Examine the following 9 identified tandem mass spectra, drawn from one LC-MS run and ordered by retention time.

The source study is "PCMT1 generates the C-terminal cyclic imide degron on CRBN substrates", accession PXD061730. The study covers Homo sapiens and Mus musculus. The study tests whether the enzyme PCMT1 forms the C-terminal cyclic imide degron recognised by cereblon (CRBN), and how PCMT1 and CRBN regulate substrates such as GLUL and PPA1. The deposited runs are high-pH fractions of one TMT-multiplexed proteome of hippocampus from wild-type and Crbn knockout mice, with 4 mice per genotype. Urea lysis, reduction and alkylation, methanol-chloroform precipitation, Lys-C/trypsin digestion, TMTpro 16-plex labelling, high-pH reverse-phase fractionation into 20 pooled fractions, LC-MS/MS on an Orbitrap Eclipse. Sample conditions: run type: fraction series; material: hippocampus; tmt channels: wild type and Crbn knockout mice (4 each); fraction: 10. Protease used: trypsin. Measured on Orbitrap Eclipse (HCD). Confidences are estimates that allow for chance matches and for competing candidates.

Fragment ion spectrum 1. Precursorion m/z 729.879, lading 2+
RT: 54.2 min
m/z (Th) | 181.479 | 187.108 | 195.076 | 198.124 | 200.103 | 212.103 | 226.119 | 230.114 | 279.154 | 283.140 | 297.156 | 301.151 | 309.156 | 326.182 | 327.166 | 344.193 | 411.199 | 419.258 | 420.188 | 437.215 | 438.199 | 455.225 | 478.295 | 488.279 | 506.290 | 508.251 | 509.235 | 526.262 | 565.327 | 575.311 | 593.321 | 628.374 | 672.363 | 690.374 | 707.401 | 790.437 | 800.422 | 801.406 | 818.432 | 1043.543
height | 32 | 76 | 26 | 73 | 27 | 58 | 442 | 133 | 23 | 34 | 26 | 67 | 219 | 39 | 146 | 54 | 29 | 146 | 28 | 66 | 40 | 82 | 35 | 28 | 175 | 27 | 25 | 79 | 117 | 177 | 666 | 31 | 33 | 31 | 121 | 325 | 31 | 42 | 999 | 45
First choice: [TMTpro]-NSSPQPQTQAP [almost certain, 99%]
Modified residues: a TMTpro tag on the N-terminus
Elemental formula: C55[13C]7H100N16[15N]2O22
Matched intensity: 89%
Cleavages seen: 7 of 10
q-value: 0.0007
Neutral mass: 1457.743 Da
What each peak is: b5 818.432 | b3 593.321 | int PQ 226.119 | a5 790.437 | int PQT-H2O 309.156 | b3-H2O 575.311 | b2 506.290 | b1 419.258 | int PQT 327.166 | int QT 230.114 | a3 565.327 | int QPQT 455.225 | y5-H2O 526.262 | y2 187.108 | int PQ-CO 198.124 | int TQA 301.151 | int QT-H2O 212.103 | b7 1043.543 | b5-NH3 801.406 | a2 478.295 | int TQA-H2O 283.140 | b4-H2O 672.363 | b4 690.374 | b5-H2O 800.422 | b2-H2O 488.279 | int QA 200.103 | y3-H2O 297.156

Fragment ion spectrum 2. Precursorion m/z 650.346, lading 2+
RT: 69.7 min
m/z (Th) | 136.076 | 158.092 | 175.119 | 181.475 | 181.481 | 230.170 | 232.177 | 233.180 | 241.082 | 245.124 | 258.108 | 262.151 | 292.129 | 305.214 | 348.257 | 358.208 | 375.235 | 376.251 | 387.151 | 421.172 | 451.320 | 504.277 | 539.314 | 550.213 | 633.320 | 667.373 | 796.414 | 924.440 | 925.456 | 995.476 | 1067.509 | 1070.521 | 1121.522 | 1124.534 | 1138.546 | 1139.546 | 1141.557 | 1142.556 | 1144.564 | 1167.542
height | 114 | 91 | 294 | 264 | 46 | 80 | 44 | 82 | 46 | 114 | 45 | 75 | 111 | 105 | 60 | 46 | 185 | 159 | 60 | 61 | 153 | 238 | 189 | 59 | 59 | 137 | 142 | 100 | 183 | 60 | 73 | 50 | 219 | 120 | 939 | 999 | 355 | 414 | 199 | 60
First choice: [TMTpro]-AYQEELSR [almost certain, 99%]
Modified residues: a TMTpro tag on the N-terminus
Elemental formula: C50[13C]7H91N13[15N]2O19
Matched intensity: 36%
Cleavages seen: 7 of 7
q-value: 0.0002
Neutral mass: 1298.677 Da
What each peak is: y1 175.119 | y4 504.277 | b2 539.314 | y3 375.235 | b5 925.456 | b1 376.251 | b4 796.414 | b3 667.373 | imm Y 136.076 | y2-NH3 245.124 | whole tag 305.214 | y7 924.440 | y1-NH3 158.092 | y2 262.151 | int YQE 421.172 | int QEE 387.151 | a1 348.257 | y5 633.320 | int YQEE 550.213 | y3-NH3 358.208

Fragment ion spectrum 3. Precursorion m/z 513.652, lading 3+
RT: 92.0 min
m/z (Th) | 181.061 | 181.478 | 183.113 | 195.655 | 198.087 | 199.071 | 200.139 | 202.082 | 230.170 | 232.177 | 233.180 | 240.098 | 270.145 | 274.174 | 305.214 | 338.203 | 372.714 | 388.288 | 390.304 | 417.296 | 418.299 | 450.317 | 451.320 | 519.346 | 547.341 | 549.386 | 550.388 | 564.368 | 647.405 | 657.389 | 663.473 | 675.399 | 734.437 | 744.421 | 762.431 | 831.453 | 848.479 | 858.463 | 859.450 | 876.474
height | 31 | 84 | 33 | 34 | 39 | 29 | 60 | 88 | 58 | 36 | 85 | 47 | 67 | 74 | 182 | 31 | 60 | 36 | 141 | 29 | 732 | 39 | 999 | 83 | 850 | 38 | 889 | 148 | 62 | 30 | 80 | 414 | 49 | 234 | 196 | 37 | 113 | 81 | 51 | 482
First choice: [TMTpro]-LEQSNIVK[TMTpro] [almost certain, 99%]
Modified residues: a TMTpro tag on the N-terminus and a TMTpro tag on K8
Elemental formula: C56[13C]14H121N13[15N]4O20
Matched intensity: 84%
Cleavages seen: 7 of 7
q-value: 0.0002
Neutral mass: 1537.934 Da
What each peak is: y1 451.320 | y2 550.388 | b2 547.341 | b1 418.299 | b5 876.474 | b3 675.399 | b4-H2O 744.421 | b4 762.431 | whole tag 305.214 | a1 390.304 | a5 848.479 | int SN 202.082 | a2 519.346 | b5-H2O 858.463 | y3 663.473 | a3 647.405 | b5-NH3 859.450 | a4 734.437 | b3-H2O 657.389

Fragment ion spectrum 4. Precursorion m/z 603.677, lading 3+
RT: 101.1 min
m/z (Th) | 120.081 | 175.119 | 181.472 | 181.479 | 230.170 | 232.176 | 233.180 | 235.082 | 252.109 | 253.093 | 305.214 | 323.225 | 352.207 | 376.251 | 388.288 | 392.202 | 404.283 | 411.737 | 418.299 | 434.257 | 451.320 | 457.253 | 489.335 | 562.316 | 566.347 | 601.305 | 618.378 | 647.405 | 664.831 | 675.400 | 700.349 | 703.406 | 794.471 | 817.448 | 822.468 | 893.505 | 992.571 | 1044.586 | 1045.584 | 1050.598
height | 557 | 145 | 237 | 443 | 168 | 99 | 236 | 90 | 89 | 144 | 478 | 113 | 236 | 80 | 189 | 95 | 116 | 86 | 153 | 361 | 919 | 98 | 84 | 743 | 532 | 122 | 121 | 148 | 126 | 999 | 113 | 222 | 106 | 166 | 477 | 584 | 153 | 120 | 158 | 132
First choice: [TMTpro]-EQLFAVNHDK[TMTpro] [almost certain, 99%]
Modified residues: a TMTpro tag on the N-terminus and a TMTpro tag on K10
Elemental formula: C69[13C]14H131N17[15N]4O23
Matched intensity: 68%
Cleavages seen: 9 of 9
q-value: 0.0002
Neutral mass: 1808.009 Da
What each peak is: b3 675.400 | y1 451.320 | b2 562.316 | b5 893.505 | imm F 120.081 | y2 566.347 | whole tag 305.214 | b4 822.468 | b1 434.257 | y3(2+) 352.207 | y3 703.406 | y4 817.448 | b6 992.571 | a3 647.405 | int HD 253.093 | a4 794.471 | int NH 252.109

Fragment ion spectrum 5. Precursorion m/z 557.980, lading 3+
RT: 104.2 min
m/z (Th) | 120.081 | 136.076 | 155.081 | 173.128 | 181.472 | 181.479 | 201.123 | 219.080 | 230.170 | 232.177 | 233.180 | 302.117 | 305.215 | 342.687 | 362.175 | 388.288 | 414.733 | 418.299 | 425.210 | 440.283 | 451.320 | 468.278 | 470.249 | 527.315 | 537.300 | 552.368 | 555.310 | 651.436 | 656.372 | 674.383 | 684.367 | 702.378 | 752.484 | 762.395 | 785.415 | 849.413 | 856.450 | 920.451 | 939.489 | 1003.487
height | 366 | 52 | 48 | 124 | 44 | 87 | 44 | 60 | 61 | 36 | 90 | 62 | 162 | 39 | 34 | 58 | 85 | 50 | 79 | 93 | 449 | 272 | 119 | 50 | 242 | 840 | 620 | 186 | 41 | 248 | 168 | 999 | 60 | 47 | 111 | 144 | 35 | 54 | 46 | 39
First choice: [TMTpro]-YSFM[Oxidation]ATVTK[TMTpro] [almost certain, 99%]
Modified residues: a TMTpro tag on the N-terminus, oxidation on M4 and a TMTpro tag on K9
Elemental formula: C64[13C]14H124N12[15N]4O21S
Matched intensity: 84%
Cleavages seen: 8 of 8
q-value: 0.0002
Neutral mass: 1670.918 Da
What each peak is: b3 702.378 | y2 552.368 | b2 555.310 | y1 451.320 | imm F 120.081 | b1 468.278 | a3 674.383 | b2-H2O 537.300 | y3 651.436 | b3-H2O 684.367 | whole tag 305.215 | b4 849.413 | int TV-CO 173.128 | b4-CH4SO 785.415 | a1 440.283 | int M[Oxidation]A 219.080 | y4 752.484 | b5 920.451 | imm Y 136.076 | a2 527.315 | int TV 201.123 | b6-H2O 1003.487 | b5-CH4SO 856.450

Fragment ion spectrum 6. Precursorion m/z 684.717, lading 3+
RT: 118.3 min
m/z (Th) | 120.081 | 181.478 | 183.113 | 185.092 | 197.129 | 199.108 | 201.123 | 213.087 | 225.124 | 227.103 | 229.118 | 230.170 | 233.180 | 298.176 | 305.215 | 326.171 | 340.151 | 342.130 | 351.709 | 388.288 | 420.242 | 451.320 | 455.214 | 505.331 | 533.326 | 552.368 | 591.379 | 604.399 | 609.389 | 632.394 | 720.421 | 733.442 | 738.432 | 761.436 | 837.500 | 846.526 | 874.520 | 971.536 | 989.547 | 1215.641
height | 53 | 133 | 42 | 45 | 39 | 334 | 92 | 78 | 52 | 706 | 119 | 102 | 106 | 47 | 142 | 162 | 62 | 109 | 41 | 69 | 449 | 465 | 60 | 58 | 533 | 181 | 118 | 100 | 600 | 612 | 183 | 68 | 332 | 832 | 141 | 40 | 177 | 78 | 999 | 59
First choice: [TMTpro]-DLVELDPEVEGTK[TMTpro] [almost certain, 99%]
Modified residues: a TMTpro tag on the N-terminus and a TMTpro tag on K13
Elemental formula: C78[13C]14H152N16[15N]4O31
Matched intensity: 91%
Cleavages seen: 11 of 12
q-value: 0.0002
Neutral mass: 2051.129 Da
What each peak is: b6 989.547 | b4 761.436 | int PE 227.103 | b3 632.394 | y3 609.389 | b2 533.326 | y1 451.320 | b1 420.242 | int PE-CO 199.108 | y4 738.432 | y4-H2O 720.421 | y2 552.368 | b5 874.520 | int LDP 326.171 | whole tag 305.215 | y5 837.500 | int VE 229.118 | y3-H2O 591.379 | int DPE 342.130 | a3 604.399 | int VE-CO 201.123 | b6-H2O 971.536 | int DP 213.087 | a4 733.442 | int ELDP 455.214 | b8 1215.641 | a2 505.331 | int DP-CO 185.092 | a5 846.526

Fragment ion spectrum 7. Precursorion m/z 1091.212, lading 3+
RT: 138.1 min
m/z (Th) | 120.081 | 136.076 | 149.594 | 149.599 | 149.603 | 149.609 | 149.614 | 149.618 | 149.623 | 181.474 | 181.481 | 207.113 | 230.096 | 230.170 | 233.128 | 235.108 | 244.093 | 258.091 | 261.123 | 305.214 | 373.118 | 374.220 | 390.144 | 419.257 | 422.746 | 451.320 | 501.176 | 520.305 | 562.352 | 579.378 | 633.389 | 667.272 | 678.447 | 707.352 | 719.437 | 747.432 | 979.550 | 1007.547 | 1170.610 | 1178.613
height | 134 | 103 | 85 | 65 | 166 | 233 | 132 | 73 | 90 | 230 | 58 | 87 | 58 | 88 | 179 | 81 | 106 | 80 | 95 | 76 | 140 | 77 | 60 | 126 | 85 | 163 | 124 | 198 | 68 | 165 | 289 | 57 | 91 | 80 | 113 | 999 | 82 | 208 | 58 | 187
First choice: [TMTpro]-NTLNPYYNEAFSFEVPC[Carbamidomethyl]DQVQK[TMTpro] [highly likely, 90%]
Modified residues: a TMTpro tag on the N-terminus, carbamidomethylation on C17 and a TMTpro tag on K22
Elemental formula: C135[13C]14H221N31[15N]4O45S
Matched intensity: 73%
Cleavages seen: 10 of 21
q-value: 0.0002
Neutral mass: 3270.614 Da
What each peak is: b4 747.432 | b3 633.389 | b6 1007.547 | b2 520.305 | y7 1178.613 | int PY-CO 233.128 | y2 579.378 | y1 451.320 | int PC[Carbamidomethyl]D 373.118 | imm F 120.081 | b1 419.257 | int PC[Carbamidomethyl]DQ 501.176 | a4 719.437 | int NE 244.093 | imm Y 136.076 | int PY 261.123 | y3 678.447 | int FS-CO 207.113 | a6 979.550 | int FS 235.108 | int PC[Carbamidomethyl] 258.091 | whole tag 305.214 | y2-NH3 562.352 | b7 1170.610 | int PC[Carbamidomethyl]-CO 230.096 | int PYYNE 667.272

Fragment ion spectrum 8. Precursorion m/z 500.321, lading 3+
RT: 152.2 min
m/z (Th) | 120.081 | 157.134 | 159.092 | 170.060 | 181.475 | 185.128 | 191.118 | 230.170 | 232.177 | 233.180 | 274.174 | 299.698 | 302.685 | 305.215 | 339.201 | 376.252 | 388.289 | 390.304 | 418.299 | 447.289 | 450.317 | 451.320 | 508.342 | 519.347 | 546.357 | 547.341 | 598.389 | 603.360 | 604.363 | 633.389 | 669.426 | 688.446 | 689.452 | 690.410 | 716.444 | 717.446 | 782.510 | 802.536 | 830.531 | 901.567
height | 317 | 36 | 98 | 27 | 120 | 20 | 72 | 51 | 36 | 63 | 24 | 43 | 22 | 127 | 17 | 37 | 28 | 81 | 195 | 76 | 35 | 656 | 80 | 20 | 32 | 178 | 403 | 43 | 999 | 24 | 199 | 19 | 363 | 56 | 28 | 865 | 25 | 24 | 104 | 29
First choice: [TMTpro]-LEGLLAFK[TMTpro] [almost certain, 99%]
Modified residues: a TMTpro tag on the N-terminus and a TMTpro tag on K8
Elemental formula: C59[13C]14H121N11[15N]4O17
Matched intensity: 83%
Cleavages seen: 7 of 7
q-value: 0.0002
Neutral mass: 1497.941 Da
What each peak is: b3 604.363 | b4 717.446 | y1 451.320 | y2 598.389 | a4 689.452 | imm F 120.081 | y3 669.426 | b1 418.299 | b2 547.341 | whole tag 305.215 | b5 830.531 | a1 390.304 | y2(2+) 299.698 | int LA-CO 157.134 | b6 901.567 | y4 782.510 | a5 802.536 | a2 519.347 | int LA 185.128

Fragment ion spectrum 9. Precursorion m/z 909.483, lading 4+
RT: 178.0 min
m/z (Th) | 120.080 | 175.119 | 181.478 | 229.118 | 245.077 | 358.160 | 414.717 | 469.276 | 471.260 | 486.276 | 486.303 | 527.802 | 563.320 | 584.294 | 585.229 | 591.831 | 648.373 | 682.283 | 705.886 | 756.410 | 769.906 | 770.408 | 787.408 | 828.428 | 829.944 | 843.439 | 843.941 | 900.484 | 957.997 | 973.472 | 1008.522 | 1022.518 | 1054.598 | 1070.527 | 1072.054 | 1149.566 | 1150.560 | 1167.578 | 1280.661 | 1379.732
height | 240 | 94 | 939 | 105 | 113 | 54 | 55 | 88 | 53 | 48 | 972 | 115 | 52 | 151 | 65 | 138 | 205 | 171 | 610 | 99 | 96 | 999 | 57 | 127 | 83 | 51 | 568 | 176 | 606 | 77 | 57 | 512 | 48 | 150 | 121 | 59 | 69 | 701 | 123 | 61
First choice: [TMTpro]-DRHDLIAGIDEFLDEVIVLPPGEWDPTIR [almost certain, 99%]
Modified residues: a TMTpro tag on the N-terminus
Elemental formula: C159[13C]7H257N39[15N]2O50
Matched intensity: 85%
Cleavages seen: 21 of 28
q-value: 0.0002
Neutral mass: 3633.903 Da
What each peak is: b11(2+) 770.408 | y4 486.303 | y10 1167.578 | b10(2+) 705.886 | b14(2+) 957.997 | b12(2+) 843.941 | b15(2+) 1022.518 | imm F 120.080 | b9(2+) 648.373 | b13(2+) 900.484 | int PPGEWD 682.283 | y10(2+) 584.294 | y9 1070.527 | b8(2+) 591.831 | b4 828.428 | y11 1280.661 | b16(2+) 1072.054 | b6(2+) 527.802 | int DE 245.077 | int DL 229.118 | y1 175.119 | y4-NH3 469.276 | y8 973.472 | y10-NH3 1150.560 | int PGEWD 585.229 | y12 1379.732 | y10-H2O 1149.566 | y6 787.408 | b4(2+) 414.717 | int IDE 358.160 | b5(2+) 471.260 | b7(2+) 563.320 | b6 1054.598